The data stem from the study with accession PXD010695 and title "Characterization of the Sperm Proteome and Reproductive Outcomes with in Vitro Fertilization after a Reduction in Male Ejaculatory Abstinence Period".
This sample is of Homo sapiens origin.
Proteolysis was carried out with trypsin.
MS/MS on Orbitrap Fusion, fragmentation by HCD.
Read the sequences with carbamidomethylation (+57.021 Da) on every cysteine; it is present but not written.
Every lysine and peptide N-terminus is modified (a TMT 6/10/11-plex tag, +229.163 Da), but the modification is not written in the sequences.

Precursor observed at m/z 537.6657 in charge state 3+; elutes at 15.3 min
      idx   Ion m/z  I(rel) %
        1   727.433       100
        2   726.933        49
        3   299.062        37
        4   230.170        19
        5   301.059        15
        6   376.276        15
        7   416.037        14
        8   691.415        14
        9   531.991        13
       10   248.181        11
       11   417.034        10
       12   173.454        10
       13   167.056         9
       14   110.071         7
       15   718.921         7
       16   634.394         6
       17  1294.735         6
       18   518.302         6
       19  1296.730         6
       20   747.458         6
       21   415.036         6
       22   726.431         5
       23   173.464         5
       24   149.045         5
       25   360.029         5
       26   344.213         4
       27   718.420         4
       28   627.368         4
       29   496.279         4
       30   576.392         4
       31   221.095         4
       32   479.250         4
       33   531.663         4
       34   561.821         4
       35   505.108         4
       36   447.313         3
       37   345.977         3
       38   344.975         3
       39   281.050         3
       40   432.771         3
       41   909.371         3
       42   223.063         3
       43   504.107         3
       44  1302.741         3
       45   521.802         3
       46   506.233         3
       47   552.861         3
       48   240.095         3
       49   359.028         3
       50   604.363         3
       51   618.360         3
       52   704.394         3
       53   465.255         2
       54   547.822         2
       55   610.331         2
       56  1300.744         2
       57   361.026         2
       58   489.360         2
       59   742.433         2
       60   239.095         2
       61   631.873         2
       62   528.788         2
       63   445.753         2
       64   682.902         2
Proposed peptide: NYKGNSIK
Match confidence: 90%
Calculated mass: 1609.9760 Da; Share of listed intensity explained: 18%; Bonds covered: 6 of 7; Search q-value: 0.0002; From protein: COP9 signalosome complex subunit 1 (GPS1, Q13098); Taxon: Homo sapiens; Order not shown by the fragments: G4-N5
Explained peaks:
  376.28 y1+
  489.36 y2+
  576.39 y3+
  747.46 y5+
  552.86 y6++
  634.39 y7++
  344.21 b1+
  432.77 b3++
  518.30 b5++
  561.82 b6++
  618.36 b7++
  531.66 precursor-H2O+++
  531.99 precursor-NH3+++
  230.17 whole tag